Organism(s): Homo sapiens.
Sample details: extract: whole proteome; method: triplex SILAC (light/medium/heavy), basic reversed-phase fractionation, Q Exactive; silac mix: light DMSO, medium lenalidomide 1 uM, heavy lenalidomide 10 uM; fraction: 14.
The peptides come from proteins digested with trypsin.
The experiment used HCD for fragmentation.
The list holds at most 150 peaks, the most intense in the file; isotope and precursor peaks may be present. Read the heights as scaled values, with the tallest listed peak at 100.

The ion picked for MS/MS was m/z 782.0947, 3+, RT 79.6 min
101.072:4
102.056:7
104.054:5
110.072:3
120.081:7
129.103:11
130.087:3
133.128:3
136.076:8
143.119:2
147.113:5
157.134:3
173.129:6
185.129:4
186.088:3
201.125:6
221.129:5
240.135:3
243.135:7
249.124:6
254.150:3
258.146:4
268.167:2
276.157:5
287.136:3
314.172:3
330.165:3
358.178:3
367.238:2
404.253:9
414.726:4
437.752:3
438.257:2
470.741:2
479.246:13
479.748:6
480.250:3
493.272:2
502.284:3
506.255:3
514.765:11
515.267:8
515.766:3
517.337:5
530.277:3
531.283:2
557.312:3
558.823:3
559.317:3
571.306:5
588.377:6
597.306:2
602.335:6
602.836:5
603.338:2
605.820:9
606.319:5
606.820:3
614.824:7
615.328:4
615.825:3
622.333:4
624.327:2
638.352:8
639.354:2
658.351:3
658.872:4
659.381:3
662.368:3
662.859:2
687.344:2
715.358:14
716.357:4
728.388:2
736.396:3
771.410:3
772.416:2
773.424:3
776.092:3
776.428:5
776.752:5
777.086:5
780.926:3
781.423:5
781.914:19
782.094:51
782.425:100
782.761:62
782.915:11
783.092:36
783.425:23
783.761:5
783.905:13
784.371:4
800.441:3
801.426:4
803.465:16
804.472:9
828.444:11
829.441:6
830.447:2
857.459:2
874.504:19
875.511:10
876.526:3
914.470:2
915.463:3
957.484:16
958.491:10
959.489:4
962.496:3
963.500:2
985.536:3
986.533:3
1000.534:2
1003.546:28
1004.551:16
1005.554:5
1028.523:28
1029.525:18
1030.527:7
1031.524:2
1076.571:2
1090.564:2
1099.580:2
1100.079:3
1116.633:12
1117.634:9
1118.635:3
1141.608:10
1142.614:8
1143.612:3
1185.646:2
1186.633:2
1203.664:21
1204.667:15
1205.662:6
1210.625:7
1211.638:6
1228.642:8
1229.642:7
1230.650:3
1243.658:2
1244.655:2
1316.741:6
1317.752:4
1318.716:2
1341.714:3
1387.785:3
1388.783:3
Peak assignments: 147.113: y1 | 276.157: y2 | 404.253: y3 | 517.337: y4 | 588.377: y5 | 803.465: y7 | 874.504: y8 | 437.752: y8 2+ | 1003.546: y9 | 1116.633: y10 | 558.823: y10 2+ | 1203.664: y11 | 602.335: y11 2+ | 1316.741: y12 | 658.872: y12 2+ | 1387.785: y13 | 530.277: b4 | 715.358: b6 | 828.444: b7 | 414.726: b7 2+ | 957.484: b8 | 479.246: b8 2+ | 1028.523: b9 | 514.765: b9 2+ | 1141.608: b10 | 571.306: b10 2+ | 1228.642: b11 | 614.824: b11 2+ | 1341.714: b12 | 771.410: b14 2+ | 914.470: b17 2+ | 1099.580: b20 2+ | 129.103: y1-H2O | 130.087: y1-NH3 | 258.146: y2-H2O | 985.536: y9-H2O | 493.272: y9-H2O 2+ | 1185.646: y11-H2O | 1186.633: y11-NH3 | 506.255: b9-NH3 2+ | 1210.625: b11-H2O | 605.820: b11-H2O 2+ | 662.859: b12-NH3 2+ | 962.496: b18-NH3 2+ | 502.284: a4 | 1000.534: a9 | 776.092: prec-H2O 3+ | 782.094: prec 3+ | 157.134: AL-CO internal | 173.129: LS-CO internal | 185.129: AL internal | 186.088: GQ internal | 201.125: LS internal | 243.135: LE internal | 287.136: ASQ internal | 314.172: LEA internal | 330.165: SLE internal | 101.072: imm Q | 102.056: imm E | 104.054: imm M | 438.257: y8 2+ M+1 | 479.748: b8 2+ M+1 | 480.250: b8 2+ M+2 | 515.267: b9 2+ M+1 | 515.766: b9 2+ M+2 | 531.283: b4 M+1 | 602.836: y11 2+ M+1 | 603.338: y11 2+ M+2 | 606.319: b11-H2O 2+ M+1 | 606.820: b11-H2O 2+ M+2 | 615.328: b11 2+ M+1 | 615.825: b11 2+ M+2 | 716.357: b6 M+1 | 776.428: prec-H2O 3+ M+1 | 782.425: prec 3+ M+1 | 782.761: prec 3+ M+2 | 783.092: prec 3+ M+3 | 804.472: y7 M+1 | 829.441: b7 M+1 | 830.447: b7 M+2 | 875.511: y8 M+1 | 958.491: b8 M+1 | 959.489: b8 M+2 | 986.533: y9-H2O M+1 | 1004.551: y9 M+1 | 1005.554: y9 M+2 | 1029.525: b9 M+1 | 1030.527: b9 M+2 | 1031.524: b9 M+3 | 1100.079: b20 2+ M+1 | 1117.634: y10 M+1 | 1118.635: y10 M+2 | 1142.614: b10 M+1 | 1143.612: b10 M+2 | 1204.667: y11 M+1 | 1205.662: y11 M+2 | 1211.638: b11-H2O M+1 | 1229.642: b11 M+1 | 1230.650: b11 M+2 | 1317.752: y12 M+1 | 1388.783: y13 M+1
Ranked matches:
#1 MRLEGQLEALSLEASQALKEK (prob. 99%)
Modifications: none; Molecular formula: C100H174N28O34S; Theoretical neutral mass: 2343.2468 Da; Mass error: +6.6 ppm; Bonds covered: 15 of 20; Organism: Homo sapiens; Observed mass: 2343.262 Da